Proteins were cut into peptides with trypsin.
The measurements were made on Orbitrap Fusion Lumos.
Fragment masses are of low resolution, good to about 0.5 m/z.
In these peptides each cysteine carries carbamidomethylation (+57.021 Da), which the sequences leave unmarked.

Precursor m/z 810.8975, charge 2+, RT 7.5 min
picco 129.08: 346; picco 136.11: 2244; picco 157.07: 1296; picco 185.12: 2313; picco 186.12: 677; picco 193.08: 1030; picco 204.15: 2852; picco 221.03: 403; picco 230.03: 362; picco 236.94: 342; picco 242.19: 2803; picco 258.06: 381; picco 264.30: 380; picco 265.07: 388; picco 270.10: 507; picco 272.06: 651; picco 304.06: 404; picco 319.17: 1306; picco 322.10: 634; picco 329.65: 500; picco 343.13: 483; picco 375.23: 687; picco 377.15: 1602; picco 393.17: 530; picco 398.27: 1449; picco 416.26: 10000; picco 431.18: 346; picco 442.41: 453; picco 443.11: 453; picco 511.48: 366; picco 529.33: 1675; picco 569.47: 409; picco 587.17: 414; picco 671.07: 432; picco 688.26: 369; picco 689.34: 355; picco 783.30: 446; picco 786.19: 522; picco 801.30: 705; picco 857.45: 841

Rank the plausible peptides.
{"IAGYTGSNAEQIPDGK": "very high"}

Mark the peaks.
416.26 y4+; 204.15 y2+; 242.19 b3+; 185.12 b2+; 136.11 imm Y; 529.33 y5+; 377.15 a4+; 398.27 y4-H2O+; 319.17 y3+; 157.07 a2+; 857.45 y8+; 129.08 y1-H2O+